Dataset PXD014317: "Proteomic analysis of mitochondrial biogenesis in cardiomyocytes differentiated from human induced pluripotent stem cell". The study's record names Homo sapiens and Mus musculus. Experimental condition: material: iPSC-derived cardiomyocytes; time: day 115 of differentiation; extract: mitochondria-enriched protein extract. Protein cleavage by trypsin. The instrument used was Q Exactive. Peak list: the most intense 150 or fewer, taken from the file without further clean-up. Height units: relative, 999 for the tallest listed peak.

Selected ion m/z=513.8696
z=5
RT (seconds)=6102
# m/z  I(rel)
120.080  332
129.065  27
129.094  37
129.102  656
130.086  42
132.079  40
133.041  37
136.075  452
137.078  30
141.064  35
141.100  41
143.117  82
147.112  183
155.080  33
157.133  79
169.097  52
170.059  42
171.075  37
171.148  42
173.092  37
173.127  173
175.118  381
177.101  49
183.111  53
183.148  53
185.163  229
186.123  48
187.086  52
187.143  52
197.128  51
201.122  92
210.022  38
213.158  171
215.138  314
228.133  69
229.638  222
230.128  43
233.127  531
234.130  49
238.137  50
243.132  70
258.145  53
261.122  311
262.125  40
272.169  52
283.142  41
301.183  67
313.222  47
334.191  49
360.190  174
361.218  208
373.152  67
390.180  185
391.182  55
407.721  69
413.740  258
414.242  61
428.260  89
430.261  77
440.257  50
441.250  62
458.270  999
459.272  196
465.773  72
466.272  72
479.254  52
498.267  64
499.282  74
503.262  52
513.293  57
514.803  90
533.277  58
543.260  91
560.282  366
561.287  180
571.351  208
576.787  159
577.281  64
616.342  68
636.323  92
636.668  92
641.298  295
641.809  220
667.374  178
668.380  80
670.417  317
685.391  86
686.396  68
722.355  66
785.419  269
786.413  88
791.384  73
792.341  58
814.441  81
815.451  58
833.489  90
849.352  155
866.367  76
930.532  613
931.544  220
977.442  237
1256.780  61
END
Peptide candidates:
* KM[Oxidation]NLGVGAYRDDNGKPYVLPSVR: 99%
Mods: oxidation on M2
Chemical formula: C112H181N33O34S
Precursor error: -2.1 ppm
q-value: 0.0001
Observed mass: 2564.312 Da
Residues the ladder does not order: K1-N3, G7-K15, S21-V22
Matched peaks: 136.075 imm. Y, 137.078 imm. Y iso1, 175.118 y(1), 228.133 int VGA, 229.638 y(4)^2, 243.132 b(4)-H2O^2, 360.190 int PYV, 361.218 y(3), 373.152 b(3)-NH3, 390.180 b(3), 391.182 b(3) iso1, 440.257 y(4)-H2O, 441.250 y(4)-NH3, 458.270 y(4), 459.272 y(4) iso1, 465.773 y(8)^2, 466.272 y(8)^2 iso1, 503.262 b(4), 543.260 b(5)-NH3, 560.282 b(5), 561.287 b(5) iso1, 571.351 y(5), 636.323 y(17)^3, 670.417 y(6), 833.489 y(7), 930.532 y(8)